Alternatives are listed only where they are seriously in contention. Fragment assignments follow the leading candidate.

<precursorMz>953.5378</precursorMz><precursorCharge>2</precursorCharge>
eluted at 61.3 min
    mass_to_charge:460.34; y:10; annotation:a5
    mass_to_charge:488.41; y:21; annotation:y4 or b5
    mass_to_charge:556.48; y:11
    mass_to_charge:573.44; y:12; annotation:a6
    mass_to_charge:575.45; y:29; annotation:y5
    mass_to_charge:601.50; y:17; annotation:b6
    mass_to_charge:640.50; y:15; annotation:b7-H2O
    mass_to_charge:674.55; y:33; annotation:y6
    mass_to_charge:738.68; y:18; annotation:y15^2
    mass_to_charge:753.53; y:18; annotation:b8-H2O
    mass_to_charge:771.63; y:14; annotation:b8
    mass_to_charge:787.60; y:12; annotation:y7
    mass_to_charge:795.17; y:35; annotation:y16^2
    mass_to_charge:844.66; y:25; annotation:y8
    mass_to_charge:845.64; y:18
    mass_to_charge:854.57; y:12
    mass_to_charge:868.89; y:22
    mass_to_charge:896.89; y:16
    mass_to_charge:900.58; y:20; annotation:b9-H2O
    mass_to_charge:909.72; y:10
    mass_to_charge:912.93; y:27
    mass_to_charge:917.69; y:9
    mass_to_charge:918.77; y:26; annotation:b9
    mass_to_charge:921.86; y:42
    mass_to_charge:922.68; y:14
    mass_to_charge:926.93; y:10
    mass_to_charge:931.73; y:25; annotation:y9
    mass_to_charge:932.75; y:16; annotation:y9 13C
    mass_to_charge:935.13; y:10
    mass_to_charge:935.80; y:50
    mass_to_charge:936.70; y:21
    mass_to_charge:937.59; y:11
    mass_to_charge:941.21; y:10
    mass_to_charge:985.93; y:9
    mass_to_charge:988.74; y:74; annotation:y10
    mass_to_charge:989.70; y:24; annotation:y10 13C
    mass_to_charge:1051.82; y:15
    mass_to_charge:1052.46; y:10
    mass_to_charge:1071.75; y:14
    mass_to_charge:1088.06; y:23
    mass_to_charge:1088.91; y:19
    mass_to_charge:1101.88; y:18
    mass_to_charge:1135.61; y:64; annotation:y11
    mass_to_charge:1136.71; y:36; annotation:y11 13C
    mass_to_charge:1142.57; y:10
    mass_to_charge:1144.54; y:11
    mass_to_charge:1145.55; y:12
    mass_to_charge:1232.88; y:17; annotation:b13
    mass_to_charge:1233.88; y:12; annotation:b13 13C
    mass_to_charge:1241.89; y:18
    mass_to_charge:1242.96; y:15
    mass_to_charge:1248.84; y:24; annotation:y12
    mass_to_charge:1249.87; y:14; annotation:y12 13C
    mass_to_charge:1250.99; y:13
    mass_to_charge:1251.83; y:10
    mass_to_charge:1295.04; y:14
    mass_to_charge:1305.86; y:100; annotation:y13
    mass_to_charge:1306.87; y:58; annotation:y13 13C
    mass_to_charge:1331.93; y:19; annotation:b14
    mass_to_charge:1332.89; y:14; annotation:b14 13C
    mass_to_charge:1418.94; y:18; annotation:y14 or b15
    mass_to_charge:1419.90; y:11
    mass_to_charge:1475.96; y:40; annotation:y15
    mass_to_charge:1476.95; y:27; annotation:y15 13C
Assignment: IGFLGLGLM[+15.9949]GSGIVSN[+0.9840]LLK 0.90
Chemical formula: C87H148N20O25S
Calculated mass: 1905.0645 Da
Precursor error: -1.8 ppm
Share of listed intensity explained: 63%
Backbone bonds with an ion: 11 of 18
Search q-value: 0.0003
Protein: Cytokine-like nuclear factor N-PAC (GLYR1, Q49A26)
Position in protein: 270-288
Protein's organism: Homo sapiens
Neutral mass: 1905.061 Da
Order not fixed by the main ion series: I1-F3, G5-L6, S15-K19

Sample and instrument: The sample comes from Homo sapiens. Experimental condition: strain: HEK293T; material: cells; treatment: bait: MALAT1-targeting guide RNA; method: CARPID proximity labelling, LC-MS/MS. The digest was prepared with trypsin. MS2 resolution: low (0.5 m/z tolerance).